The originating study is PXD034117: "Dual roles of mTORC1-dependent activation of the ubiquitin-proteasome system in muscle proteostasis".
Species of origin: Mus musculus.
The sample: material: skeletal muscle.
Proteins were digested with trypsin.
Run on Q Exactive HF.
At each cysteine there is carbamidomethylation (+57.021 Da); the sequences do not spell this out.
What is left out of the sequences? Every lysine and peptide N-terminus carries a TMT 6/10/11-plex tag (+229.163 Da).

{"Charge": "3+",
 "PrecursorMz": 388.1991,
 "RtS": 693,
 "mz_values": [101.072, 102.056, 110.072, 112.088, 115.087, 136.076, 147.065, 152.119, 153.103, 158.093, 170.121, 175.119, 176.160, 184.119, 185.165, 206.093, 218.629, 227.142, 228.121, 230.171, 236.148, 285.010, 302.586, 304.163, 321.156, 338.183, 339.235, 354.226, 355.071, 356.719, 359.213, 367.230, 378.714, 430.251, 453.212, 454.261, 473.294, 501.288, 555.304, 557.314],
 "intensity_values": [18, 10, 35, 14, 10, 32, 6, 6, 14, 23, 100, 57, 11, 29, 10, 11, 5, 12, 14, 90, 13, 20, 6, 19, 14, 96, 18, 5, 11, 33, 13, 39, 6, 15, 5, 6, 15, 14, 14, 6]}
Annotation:
101.072: imm(Q)
110.072: imm(H)
112.088: imm(R-NH3)
136.076: imm(Y)
158.093: y1-NH3
175.119: y1
184.119: b1²⁺
218.629: b2-H2O²⁺
230.171: cleaved tag
321.156: y2-NH3
338.183: y2
339.235: a1
367.230: b1
453.212: y3
454.261: b2
Sequence: HSQQDYR [95%]
Monoisotopic mass: 1161.5730 Da | Matched intensity: 55% | Bond coverage: 5 of 6 | Precursor neutral mass: 1161.575 Da | Stretches of unproven order: none